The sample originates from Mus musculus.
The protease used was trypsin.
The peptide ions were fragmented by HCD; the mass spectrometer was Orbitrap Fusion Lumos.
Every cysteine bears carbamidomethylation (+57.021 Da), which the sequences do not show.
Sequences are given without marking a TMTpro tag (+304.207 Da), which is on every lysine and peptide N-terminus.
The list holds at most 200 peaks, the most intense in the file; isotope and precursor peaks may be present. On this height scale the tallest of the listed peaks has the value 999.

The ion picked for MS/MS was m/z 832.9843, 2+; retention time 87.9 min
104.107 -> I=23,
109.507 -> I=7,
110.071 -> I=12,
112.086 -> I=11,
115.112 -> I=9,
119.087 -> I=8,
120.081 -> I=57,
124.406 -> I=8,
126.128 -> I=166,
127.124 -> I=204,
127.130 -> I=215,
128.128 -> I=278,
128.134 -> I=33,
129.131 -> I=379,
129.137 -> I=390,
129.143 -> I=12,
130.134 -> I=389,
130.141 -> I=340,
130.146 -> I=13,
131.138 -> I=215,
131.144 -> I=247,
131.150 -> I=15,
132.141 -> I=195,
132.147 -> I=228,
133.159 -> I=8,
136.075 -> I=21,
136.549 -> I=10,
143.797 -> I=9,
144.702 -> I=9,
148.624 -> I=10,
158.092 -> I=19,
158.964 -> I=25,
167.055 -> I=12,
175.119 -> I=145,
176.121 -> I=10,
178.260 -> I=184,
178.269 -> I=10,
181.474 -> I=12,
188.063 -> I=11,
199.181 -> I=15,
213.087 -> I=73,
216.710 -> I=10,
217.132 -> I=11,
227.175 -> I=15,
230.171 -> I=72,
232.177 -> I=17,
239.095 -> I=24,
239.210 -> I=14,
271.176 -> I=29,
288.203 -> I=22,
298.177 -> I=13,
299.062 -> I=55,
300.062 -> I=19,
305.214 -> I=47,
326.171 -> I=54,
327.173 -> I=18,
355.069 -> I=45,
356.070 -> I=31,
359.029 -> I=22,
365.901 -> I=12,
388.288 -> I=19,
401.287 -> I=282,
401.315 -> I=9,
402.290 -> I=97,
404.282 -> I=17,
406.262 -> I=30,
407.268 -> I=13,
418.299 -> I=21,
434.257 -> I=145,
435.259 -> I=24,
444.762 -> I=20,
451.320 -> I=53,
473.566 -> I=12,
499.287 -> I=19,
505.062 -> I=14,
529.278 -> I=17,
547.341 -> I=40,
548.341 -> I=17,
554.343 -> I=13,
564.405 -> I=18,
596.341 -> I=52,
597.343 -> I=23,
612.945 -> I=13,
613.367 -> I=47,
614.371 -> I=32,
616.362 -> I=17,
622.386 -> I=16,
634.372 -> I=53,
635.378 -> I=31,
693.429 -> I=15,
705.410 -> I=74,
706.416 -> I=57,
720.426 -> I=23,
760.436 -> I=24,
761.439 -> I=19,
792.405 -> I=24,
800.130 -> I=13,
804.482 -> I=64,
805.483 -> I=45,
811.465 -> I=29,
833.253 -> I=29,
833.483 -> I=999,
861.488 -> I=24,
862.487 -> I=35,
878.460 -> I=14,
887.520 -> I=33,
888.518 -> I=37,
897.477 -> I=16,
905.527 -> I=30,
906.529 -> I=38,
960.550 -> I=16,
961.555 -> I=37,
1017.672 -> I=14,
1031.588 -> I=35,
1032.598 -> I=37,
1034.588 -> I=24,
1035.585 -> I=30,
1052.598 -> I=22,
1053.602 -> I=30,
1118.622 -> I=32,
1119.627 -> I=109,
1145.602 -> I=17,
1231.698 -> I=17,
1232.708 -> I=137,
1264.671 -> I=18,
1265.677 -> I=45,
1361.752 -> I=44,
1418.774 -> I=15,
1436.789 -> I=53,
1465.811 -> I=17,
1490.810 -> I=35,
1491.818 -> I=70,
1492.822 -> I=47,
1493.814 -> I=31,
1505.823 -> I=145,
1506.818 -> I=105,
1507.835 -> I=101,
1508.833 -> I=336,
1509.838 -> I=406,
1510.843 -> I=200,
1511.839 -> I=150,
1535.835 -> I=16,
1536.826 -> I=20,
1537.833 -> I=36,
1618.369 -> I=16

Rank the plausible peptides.
ELSAVTFPDIIR [firm]

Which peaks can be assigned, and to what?
112.086 is Imm-R-NH3 | 120.081 is Imm-F | 126.128 is reporter | 127.124 is reporter | 127.130 is reporter | 128.128 is reporter | 128.134 is reporter | 129.131 is reporter | 129.137 is reporter | 129.143 is reporter | 130.134 is reporter | 130.141 is reporter | 130.146 is reporter | 131.138 is reporter | 131.144 is reporter | 131.150 is reporter | 132.141 is reporter | 132.147 is reporter | 158.092 is y1-NH3+ | 175.119 is y1+ | 176.121 is y1+ isotope | 271.176 is y2-NH3+ | 288.203 is y2+ | 305.214 is whole tag | 326.171 is int PDI | 327.173 is int PDI isotope | 401.287 is y3+ | 402.290 is y3+ isotope | 406.262 is a1+ | 407.268 is a1+ isotope | 434.257 is b1+ | 435.259 is b1+ isotope | 499.287 is y4-NH3+ | 547.341 is b2+ | 548.341 is b2+ isotope | 596.341 is y5-NH3+ | 597.343 is y5-NH3+ isotope | 613.367 is y5+ | 614.371 is y5+ isotope | 616.362 is y11++ | 634.372 is b3+ | 635.378 is b3+ isotope | 705.410 is b4+ | 706.416 is b4+ isotope | 760.436 is y6+ | 761.439 is y6+ isotope | 804.482 is b5+ | 805.483 is b5+ isotope | 861.488 is y7+ | 887.520 is b6-H2O+ | 905.527 is b6+ | 960.550 is y8+ | 1031.588 is y9+ | 1032.598 is y9+ isotope | 1034.588 is b7-H2O+ | 1035.585 is b7-H2O+ isotope | 1052.598 is b7+ | 1118.622 is y10+ | 1231.698 is y11+ | 1264.671 is b9+

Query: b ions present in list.
b1, b2, b3, b4, b5, b6, b7 and b9.

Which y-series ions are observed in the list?
y1, y2, y3, y5, y6, y7, y8, y9, y10 and y11.